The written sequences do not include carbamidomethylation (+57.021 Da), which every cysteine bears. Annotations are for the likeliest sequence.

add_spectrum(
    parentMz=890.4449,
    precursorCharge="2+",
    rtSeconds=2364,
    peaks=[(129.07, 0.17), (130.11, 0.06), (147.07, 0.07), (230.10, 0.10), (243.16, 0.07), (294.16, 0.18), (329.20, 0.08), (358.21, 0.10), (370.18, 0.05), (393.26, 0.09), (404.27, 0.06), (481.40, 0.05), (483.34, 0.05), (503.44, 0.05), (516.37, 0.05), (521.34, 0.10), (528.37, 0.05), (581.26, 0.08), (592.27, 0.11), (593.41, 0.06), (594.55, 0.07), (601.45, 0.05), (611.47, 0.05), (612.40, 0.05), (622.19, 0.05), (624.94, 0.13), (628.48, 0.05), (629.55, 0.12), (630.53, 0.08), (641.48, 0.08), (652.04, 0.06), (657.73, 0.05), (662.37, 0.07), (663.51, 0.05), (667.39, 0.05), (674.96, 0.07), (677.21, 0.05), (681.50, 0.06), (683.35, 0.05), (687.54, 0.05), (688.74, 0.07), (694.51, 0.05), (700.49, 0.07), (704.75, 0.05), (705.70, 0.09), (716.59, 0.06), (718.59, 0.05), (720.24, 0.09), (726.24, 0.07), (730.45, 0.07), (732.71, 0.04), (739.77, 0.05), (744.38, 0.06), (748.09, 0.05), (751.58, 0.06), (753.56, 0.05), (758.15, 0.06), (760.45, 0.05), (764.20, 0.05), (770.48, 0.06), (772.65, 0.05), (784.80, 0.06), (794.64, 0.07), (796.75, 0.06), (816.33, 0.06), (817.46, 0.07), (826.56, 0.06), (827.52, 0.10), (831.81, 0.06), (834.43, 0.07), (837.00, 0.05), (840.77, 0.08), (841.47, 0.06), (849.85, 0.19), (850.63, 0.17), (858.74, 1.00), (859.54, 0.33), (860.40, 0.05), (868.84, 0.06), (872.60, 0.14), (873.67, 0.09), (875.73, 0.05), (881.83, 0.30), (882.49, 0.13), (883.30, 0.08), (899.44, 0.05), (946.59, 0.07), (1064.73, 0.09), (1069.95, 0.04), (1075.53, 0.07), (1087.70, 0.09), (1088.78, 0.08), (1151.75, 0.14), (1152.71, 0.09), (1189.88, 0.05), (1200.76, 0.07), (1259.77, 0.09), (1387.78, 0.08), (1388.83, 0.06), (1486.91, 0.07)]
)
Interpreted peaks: 147.07: y(1), 294.16: y(2), 393.26: y(3), 521.34: y(4), 592.27: y(5), 705.70: y(6), 834.43: y(7), 1064.73: y(9), 1151.75: y(10), 243.16: b(2), 358.21: b(3), 516.37: b(5), 629.55: b(6), 716.59: b(7), 1075.53: b(10), 1259.77: b(12), 1387.78: b(13), 1486.91: b(14), 129.07: y(1)-H2O, 503.44: y(4)-H2O, 687.54: y(6)-H2O, 611.47: b(6)-H2O, 612.40: b(6)-NH3, 601.45: a(6), 881.83: precursor-H2O++, 1152.71: y(10) 13C, 1388.83: b(13) 13C
Peptide call: KNDGTISTEELAQVM(+15.99)K
Probability correct: 99%
Modifications: oxidation on M15; Molecular formula: C73H126N20O29S; Cleavages seen: 12 of 15; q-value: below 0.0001; Organism: Toxoplasma gondii; Precursor neutral mass: 1778.875 Da; Residues whose order the peaks leave open: K1-N2, G4-T5, T8-E9

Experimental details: Biological source: Toxoplasma gondii. Enzymatic digestion was performed using trypsin. For these measurements the instrument was Orbitrap Eclipse. Expect fragment mass errors of up to 0.5 m/z.